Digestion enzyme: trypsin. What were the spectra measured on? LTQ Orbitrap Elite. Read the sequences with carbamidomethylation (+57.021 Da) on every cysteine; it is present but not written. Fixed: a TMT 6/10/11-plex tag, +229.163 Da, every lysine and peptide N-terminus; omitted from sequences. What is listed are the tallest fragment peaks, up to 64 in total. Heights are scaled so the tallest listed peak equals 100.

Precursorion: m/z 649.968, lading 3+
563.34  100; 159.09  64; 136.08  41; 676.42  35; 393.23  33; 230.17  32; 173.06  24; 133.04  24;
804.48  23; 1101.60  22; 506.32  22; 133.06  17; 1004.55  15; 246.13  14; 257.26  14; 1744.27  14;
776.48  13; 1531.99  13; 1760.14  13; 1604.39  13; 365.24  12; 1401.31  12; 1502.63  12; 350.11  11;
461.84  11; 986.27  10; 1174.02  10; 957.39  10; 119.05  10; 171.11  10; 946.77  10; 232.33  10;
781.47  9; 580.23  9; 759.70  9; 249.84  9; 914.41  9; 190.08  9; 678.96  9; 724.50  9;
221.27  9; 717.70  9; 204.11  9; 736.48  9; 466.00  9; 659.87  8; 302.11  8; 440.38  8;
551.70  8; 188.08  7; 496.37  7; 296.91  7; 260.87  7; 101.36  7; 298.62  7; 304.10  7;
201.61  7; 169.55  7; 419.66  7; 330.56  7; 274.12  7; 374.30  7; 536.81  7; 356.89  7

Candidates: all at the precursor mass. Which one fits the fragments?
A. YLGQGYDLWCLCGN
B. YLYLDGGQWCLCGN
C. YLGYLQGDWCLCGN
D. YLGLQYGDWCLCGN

Answer: D

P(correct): 99%
Peak assignments: imm C(cam) (133.04) | y1 (133.06) | imm Y (136.08) | imm W (159.09) | int. LG (171.11) | y2-NH3 (173.06) | y2 (190.08) | tag ion (230.17) | int. CL-CO (246.13) | int. CL (274.12) | int. DW (302.11) | y3 (350.11) | a1 (365.24) | b1 (393.23) | b2 (506.32) | b3 (563.34) | b4 (676.42) | a5 (776.48) | b5 (804.48)